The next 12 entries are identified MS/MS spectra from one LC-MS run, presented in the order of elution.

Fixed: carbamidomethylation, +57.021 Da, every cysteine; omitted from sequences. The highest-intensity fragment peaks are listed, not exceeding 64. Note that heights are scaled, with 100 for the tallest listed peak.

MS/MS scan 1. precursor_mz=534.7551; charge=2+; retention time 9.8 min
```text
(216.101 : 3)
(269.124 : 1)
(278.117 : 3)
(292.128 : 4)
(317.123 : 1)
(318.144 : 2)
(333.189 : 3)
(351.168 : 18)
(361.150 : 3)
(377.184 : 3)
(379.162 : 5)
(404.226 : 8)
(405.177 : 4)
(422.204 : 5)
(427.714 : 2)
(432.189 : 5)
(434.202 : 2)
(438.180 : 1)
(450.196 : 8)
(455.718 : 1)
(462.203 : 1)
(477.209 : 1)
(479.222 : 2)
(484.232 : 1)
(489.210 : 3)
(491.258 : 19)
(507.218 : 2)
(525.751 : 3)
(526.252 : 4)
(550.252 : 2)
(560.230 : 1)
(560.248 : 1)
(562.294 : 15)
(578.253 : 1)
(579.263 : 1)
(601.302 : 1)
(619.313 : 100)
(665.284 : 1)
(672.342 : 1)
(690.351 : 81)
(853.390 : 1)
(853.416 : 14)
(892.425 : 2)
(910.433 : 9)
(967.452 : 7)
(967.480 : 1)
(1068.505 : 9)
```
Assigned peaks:
333.189	y3 +SAR
404.226	y4 +A
491.258	y5 +S
562.294	y6 +A
619.313	y7 +G
690.351	y8 +A
853.416	y9 +Y
910.433	y10 +G
455.718	y10(2+)
967.452	y11 +G
484.232	y11(2+)
216.101	b3 +TGG
379.162	b4 +Y
450.196	b5 +A
507.218	b6 +G
578.253	b7 +A
665.284	b8 +S
601.302	y7-H2O
672.342	y8-H2O
892.425	y10-H2O
361.150	b4-H2O
432.189	b5-H2O
489.210	b6-H2O
560.248	b7-H2O
351.168	a4
422.204	a5
479.222	a6
525.751	precursor-H2O(2+)
526.252	precursor-NH3(2+)
1068.505	precursor
292.128	int GYA
Matches:
  TGGYAGASASAR, 0.99
Precursor error: -3.7 ppm; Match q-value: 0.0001; Protein's organism: Caulobacter vibrioides; Observed mass: 1067.496 Da; Residues whose order the peaks leave open: S10-R12

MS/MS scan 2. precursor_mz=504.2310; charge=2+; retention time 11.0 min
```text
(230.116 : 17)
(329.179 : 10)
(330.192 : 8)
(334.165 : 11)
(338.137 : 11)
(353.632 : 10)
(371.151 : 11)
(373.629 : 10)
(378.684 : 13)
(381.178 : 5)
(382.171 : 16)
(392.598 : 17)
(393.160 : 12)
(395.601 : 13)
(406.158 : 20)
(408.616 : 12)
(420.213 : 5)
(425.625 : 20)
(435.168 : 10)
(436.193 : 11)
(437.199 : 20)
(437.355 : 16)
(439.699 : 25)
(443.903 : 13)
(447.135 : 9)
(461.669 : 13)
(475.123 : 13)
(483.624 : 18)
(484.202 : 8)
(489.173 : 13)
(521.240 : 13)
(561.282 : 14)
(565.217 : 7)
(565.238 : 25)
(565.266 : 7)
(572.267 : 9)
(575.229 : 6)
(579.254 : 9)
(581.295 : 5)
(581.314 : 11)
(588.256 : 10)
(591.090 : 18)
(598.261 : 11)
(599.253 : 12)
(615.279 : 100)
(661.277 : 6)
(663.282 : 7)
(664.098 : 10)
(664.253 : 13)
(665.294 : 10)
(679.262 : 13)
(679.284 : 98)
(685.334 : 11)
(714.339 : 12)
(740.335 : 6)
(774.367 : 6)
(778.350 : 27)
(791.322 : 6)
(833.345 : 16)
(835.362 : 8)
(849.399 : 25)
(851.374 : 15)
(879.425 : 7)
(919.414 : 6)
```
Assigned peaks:
436.193	y3 +NM[+15.9949]R
565.238	y4 +E
679.284	y5 +N
778.350	y6 +V
849.399	y7 +A
230.116	b3 +SAA
329.179	b4 +V
572.267	b6 +NE
833.345	b8 +NM[+15.9949]
615.279	y5-CH4SO
661.277	y5-H2O
Matches:
  SAAVNENM[+15.9949]R, 0.99
Precursor error: -2.7 ppm; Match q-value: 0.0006; Protein's organism: Caulobacter vibrioides; Observed mass: 1006.447 Da; Residues whose order the peaks leave open: S1-A2, N7-M8

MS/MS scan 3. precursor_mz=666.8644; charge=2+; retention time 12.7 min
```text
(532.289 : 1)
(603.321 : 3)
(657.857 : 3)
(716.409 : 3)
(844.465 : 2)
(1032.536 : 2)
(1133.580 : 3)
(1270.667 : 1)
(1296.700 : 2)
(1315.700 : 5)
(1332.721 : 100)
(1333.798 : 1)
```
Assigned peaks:
532.289	y5
603.321	y6 +A
716.409	y7 +L
844.465	y8 +Q
1032.536	y10 +TS
1133.580	y11 +T
657.857	precursor-H2O(2+)
1332.721	precursor
Matches:
  KATTSQLANVGSR, 0.90
Precursor error: -1.1 ppm; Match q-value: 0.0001; Protein's organism: Caulobacter vibrioides; Observed mass: 1331.714 Da; Residues whose order the peaks leave open: K1-A2, T4-S5, N9-R13

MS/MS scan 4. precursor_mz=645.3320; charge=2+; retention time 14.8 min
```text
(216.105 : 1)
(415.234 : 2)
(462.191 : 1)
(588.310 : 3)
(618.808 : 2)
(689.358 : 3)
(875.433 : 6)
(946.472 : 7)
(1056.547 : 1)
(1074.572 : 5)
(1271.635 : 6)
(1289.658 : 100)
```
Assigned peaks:
588.310	y6
689.358	y7 +T
875.433	y8 +W
946.472	y9 +A
1074.572	y10 +K
415.234	b4
1056.547	y10-H2O
1289.658	precursor
Matches:
  SQKAWTGEVGAR, 0.90
Precursor error: -2.3 ppm; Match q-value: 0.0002; Protein's organism: Caulobacter vibrioides; Observed mass: 1288.649 Da; Residues whose order the peaks leave open: S1-Q2, G7-R12

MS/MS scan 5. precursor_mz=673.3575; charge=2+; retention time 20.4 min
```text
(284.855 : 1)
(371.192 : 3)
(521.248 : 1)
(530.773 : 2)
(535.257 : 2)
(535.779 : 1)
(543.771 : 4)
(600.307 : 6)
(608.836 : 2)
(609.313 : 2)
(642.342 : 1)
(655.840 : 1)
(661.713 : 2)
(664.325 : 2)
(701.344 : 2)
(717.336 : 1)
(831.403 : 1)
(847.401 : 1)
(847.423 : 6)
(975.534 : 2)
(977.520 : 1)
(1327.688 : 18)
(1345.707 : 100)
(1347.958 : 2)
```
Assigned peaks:
847.423	y7
975.534	y8 +K
608.836	y11(2+) +AGL
371.192	b4
701.344	b7 +KSD
543.771	b10(2+) +TFH
600.307	b11(2+) +L
535.257	b10-NH3(2+)
1345.707	precursor
Matches:
  EAGLKSDTFHLK, 0.99
Precursor error: -2.5 ppm; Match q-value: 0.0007; Protein's organism: Caulobacter vibrioides; Observed mass: 1344.700 Da; Residues whose order the peaks leave open: A2-L4, S6-D7, T8-H10

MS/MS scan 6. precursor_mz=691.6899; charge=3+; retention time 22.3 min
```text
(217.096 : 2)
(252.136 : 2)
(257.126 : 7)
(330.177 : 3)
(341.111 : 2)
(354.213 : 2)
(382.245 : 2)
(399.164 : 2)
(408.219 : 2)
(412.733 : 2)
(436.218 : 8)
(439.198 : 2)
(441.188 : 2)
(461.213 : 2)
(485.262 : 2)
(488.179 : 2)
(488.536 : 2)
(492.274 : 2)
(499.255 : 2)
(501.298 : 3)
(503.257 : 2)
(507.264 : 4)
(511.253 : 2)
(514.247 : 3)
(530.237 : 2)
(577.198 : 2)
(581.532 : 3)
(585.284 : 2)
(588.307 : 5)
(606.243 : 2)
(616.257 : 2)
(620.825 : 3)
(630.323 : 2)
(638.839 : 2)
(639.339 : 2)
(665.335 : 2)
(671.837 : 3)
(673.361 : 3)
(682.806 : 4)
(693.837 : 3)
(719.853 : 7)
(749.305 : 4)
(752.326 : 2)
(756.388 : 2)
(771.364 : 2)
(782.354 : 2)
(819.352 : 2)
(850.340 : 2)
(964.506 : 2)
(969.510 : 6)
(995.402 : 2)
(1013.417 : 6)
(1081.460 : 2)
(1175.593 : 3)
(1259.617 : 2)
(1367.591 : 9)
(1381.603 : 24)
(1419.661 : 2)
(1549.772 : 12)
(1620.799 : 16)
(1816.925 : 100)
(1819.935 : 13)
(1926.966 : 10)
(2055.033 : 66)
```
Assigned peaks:
1175.593	y11
588.307	y11(2+)
638.839	y12(2+) +T
1549.772	y14 +LC
1620.799	y15 +A
1816.925	y17 +PV
257.126	b2 +QQ
1259.617	y12-NH3
630.323	y12-NH3(2+)
1419.661	y13-NH3
1926.966	y18-H2O
436.218	b4-NH3
507.264	b5-NH3
639.339	y12(2+)+i
Matches:
  QQPVALCTPGVTRTSSSQR, 0.90
Precursor error: +2.2 ppm; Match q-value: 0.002; Protein's organism: Caulobacter vibrioides; Observed mass: 2072.048 Da; Residues whose order the peaks leave open: P3-V4, L6-C7, P9-R19

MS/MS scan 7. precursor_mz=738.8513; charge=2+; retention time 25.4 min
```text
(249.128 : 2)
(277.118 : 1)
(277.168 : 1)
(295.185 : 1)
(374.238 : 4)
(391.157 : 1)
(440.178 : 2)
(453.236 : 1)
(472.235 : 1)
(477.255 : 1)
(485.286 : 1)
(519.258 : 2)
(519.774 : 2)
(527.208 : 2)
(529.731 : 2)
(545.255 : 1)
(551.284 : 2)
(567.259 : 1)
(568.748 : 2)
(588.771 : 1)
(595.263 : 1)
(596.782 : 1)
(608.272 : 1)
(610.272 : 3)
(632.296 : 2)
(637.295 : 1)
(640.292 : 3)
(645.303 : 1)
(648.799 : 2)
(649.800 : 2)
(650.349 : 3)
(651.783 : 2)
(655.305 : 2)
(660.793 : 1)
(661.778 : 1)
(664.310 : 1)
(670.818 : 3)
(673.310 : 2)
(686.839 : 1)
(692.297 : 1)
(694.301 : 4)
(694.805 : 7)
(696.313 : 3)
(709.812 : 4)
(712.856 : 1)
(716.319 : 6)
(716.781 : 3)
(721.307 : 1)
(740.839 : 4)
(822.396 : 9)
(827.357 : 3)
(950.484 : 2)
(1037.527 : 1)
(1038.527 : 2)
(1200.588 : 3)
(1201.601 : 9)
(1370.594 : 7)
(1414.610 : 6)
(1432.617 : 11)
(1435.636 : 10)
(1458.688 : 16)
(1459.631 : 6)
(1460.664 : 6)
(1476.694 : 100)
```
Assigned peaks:
374.238	y4
650.349	y6 +FE
822.396	y8 +GD
950.484	y9 +K
1037.527	y10 +S
519.258	y10(2+)
1200.588	y11 +Y
277.118	b2 +EF
440.178	b3 +Y
527.208	b4 +S
655.305	b5 +K
827.357	b7 +GD
637.295	b5-H2O
249.128	a2
1476.694	precursor
Matches:
  EFYSKGDFEGGLK, 0.90
Precursor error: -3.5 ppm; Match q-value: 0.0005; Protein's organism: Caulobacter vibrioides; Observed mass: 1475.688 Da; Residues whose order the peaks leave open: E1-F2, G6-D7, F8-E9, G10-K13

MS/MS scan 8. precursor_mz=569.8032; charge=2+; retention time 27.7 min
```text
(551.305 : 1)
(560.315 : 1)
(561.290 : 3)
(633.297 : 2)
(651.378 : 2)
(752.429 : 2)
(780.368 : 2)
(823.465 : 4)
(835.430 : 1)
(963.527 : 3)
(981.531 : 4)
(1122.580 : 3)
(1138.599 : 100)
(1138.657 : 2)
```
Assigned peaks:
835.430	y7
633.297	b5
780.368	b6 +F
561.290	precursor-NH3(2+)
1138.599	precursor
Matches:
  RFEAEFLAR, 0.90
Precursor error: -1.1 ppm; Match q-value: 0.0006; Protein's organism: Caulobacter vibrioides; Observed mass: 1137.592 Da; Residues whose order the peaks leave open: R1-F2, E3-E5, L7-R9

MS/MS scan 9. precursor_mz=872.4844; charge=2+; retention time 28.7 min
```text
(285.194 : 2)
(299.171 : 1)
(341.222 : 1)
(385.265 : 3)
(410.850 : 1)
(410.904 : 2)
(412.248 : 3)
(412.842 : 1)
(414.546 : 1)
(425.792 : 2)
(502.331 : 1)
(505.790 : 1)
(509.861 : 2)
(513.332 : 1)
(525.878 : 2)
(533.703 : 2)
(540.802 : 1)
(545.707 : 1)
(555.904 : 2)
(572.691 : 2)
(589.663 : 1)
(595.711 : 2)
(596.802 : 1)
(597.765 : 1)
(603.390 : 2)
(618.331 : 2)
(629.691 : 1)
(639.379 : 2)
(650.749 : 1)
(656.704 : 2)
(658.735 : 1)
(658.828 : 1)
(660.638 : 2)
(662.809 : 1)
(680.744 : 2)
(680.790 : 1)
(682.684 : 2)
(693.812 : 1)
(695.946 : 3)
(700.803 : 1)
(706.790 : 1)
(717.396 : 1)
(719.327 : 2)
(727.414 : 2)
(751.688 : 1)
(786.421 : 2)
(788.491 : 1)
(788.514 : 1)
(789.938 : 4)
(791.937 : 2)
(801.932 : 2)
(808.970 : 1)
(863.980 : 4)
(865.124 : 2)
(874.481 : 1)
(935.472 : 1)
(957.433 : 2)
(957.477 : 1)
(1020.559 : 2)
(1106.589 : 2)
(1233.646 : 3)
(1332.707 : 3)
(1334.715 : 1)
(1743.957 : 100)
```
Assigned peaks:
502.331	y4
603.390	y5 +T
788.491	y7 +GK
1233.646	y11
1332.707	y12 +V
412.248	b5
639.379	b7 +VQ
863.980	precursor-NH3(2+)
1743.957	precursor
Matches:
  AAGLVVQSDDGKTITLR, 0.90
Precursor error: +0.9 ppm; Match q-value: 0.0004; Protein's organism: Caulobacter vibrioides; Observed mass: 1742.954 Da; Residues whose order the peaks leave open: A1-V5, S8-D10, G11-K12, I14-R17

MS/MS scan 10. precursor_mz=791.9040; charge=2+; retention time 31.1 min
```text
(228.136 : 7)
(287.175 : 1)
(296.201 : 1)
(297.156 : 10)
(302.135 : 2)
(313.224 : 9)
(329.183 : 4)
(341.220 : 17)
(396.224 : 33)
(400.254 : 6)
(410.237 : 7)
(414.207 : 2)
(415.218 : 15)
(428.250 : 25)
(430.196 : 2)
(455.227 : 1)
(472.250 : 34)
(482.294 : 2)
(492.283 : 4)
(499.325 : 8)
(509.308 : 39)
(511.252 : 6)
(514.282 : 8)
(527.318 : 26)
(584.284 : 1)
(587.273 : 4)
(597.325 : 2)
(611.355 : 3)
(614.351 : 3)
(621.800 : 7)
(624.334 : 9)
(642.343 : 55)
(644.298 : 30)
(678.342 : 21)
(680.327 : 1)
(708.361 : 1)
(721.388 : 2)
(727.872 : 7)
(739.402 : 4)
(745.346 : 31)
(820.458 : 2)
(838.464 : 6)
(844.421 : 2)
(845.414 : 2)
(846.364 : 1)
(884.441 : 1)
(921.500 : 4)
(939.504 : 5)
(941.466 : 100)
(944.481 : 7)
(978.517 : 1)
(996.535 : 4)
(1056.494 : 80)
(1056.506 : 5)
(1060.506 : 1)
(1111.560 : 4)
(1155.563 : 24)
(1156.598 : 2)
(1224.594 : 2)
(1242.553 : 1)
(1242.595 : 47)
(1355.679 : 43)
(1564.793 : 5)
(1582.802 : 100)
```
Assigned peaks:
472.250	y4
587.273	y5 +D
644.298	y6 +G
745.346	y7 +T
844.421	y8 +V
941.466	y9 +P
1056.494	y10 +D
1155.563	y11 +V
1242.595	y12 +S
621.800	y12(2+)
1355.679	y13 +I
678.342	y13(2+)
727.872	y14(2+) +V
228.136	b3 +GAV
341.220	b4 +I
428.250	b5 +S
527.318	b6 +V
642.343	b7 +D
739.402	b8 +P
838.464	b9 +V
939.504	b10 +T
996.535	b11 +G
1111.560	b12 +D
455.227	y4-NH3
1224.594	y12-H2O
410.237	b5-H2O
509.308	b6-H2O
624.334	b7-H2O
721.388	b8-H2O
820.458	b9-H2O
921.500	b10-H2O
978.517	b11-H2O
313.224	a4
400.254	a5
499.325	a6
614.351	a7
1582.802	precursor
302.135	int SVD
415.218	int ISVD
Matches:
  GAVISVDPVTGDPAER, 0.99
Precursor error: -4.0 ppm; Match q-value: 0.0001; Protein's organism: Caulobacter vibrioides; Observed mass: 1581.793 Da; Residues whose order the peaks leave open: G1-A2, P13-R16

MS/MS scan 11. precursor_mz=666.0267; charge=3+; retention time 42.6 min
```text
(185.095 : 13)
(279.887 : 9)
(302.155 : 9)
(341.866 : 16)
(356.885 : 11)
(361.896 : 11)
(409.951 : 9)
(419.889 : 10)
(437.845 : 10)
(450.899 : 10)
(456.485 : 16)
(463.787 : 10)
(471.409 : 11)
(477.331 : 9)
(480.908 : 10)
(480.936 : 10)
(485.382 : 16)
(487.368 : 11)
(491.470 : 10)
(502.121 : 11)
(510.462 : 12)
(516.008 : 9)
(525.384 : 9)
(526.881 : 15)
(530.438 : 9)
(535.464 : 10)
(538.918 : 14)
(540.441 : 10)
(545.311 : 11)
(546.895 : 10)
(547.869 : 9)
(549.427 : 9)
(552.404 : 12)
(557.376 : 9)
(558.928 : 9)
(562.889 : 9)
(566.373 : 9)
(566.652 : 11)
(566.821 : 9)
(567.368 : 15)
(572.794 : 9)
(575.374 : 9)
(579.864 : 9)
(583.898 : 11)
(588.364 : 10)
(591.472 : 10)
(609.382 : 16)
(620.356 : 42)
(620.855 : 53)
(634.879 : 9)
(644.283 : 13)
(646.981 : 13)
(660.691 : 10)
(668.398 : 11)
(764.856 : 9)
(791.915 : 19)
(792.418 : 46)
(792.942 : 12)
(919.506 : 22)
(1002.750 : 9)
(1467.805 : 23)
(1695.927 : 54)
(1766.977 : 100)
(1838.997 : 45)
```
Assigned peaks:
620.356	y10(2+)
1467.805	y12 +DL
791.915	y13(2+) +D
1695.927	y14 +L
1766.977	y15 +A
919.506	y16(2+) +A
644.283	b7
668.398	y11-NH3(2+)
620.855	y10(2+)+i
Matches:
  SAAALDDLPEVERIEVLR, 0.90
Precursor error: -2.7 ppm; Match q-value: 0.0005; Protein's organism: Caulobacter vibrioides; Observed mass: 1995.058 Da; Residues whose order the peaks leave open: S1-A2, P9-R18

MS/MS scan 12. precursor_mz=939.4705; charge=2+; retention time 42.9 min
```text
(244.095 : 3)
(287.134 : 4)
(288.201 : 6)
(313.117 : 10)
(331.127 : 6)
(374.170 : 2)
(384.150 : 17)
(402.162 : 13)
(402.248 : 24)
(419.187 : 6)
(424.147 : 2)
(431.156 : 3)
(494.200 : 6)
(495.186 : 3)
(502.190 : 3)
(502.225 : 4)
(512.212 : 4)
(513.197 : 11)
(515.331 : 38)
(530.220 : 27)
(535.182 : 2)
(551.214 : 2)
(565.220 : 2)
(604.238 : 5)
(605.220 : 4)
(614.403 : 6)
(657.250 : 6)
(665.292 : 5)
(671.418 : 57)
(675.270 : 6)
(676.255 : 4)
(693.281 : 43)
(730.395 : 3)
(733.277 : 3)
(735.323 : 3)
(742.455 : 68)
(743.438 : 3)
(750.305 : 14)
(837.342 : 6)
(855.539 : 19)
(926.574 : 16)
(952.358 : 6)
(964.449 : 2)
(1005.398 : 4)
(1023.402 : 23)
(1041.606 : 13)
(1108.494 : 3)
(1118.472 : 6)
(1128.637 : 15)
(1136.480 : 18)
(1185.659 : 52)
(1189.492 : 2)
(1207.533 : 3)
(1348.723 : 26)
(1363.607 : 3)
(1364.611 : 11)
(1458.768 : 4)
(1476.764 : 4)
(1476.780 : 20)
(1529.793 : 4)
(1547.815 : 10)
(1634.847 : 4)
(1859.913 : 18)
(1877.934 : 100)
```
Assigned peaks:
288.201	y2 +LR
402.248	y3 +N
515.331	y4 +I
614.403	y5 +V
671.418	y6 +G
742.455	y7 +A
855.539	y8 +I
926.574	y9 +A
1041.606	y10 +D
1128.637	y11 +S
1185.659	y12 +G
1348.723	y13 +Y
1476.780	y14 +Q
1547.815	y15 +A
1634.847	y16 +S
244.095	b3 +DGA
331.127	b4 +S
402.162	b5 +A
530.220	b6 +Q
693.281	b7 +Y
750.305	b8 +G
837.342	b9 +S
952.358	b10 +D
1023.402	b11 +A
1136.480	b12 +I
1207.533	b13 +A
1363.607	b15 +GV
1458.768	y14-H2O
1529.793	y15-H2O
313.117	b4-H2O
384.150	b5-H2O
512.212	b6-H2O
513.197	b6-NH3
675.270	b7-H2O
676.255	b7-NH3
733.277	b8-NH3
1005.398	b11-H2O
1118.472	b12-H2O
374.170	a5
502.225	a6
665.292	a7
1108.494	a12
1877.934	precursor
287.134	int SAQ
Matches:
  DGASAQYGSDAIAGVINLR, 0.99
Precursor error: -0.8 ppm; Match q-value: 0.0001; Protein's organism: Caulobacter vibrioides; Observed mass: 1876.926 Da; Residues whose order the peaks leave open: D1-A3, L18-R19

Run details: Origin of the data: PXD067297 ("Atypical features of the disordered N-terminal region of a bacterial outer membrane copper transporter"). Sample organism: Caulobacter vibrioides NA1000. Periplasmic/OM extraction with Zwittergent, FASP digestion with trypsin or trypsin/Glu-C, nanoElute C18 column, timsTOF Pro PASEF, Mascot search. Experimental condition: strain: NA1000; medium: PYE. Digestion was done with trypsin. Instrument | timsTOF Pro.